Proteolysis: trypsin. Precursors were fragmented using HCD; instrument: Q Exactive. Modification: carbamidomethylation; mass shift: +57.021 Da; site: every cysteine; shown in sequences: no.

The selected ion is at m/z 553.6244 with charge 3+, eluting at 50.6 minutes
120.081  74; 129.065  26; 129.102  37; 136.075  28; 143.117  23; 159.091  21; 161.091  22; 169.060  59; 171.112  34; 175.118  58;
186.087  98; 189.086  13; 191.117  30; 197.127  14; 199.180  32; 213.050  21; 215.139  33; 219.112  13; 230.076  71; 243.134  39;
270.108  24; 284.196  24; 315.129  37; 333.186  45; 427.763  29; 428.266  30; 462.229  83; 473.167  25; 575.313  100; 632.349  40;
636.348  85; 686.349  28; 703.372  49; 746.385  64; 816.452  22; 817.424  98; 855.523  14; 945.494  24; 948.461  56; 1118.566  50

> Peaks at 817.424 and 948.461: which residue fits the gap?
The spacing of 131.037 matches methionine (M), whose residue mass is 131.040.

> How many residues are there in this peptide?
A total of 14 residues.

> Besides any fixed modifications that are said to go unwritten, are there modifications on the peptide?
Yes - a diglycine remnant of ubiquitin on K13.

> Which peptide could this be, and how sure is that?
- GQELIGLMANSQK(+114.04)R (99%)

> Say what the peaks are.
169.060  b2-NH3+
175.118  y1+
186.087  b2+
284.196  internal LIG
315.129  b3+
632.349  y4+
746.385  y5+
817.424  y6+
948.461  y7+
1118.566  y9+

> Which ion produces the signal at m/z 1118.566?
That's y9+ at m/z 1118.566, in other words the last 9 residues (GLMANSQKR), charge 1+.

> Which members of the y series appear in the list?
y1, y4, y5, y6, y7 and y9.

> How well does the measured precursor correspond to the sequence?
The theoretical m/z is 553.6263, which gives an error of -3.4 ppm.

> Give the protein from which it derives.
Synaptosomal-associated protein 47 (Snap47, Q8R570), residues 119 to 132.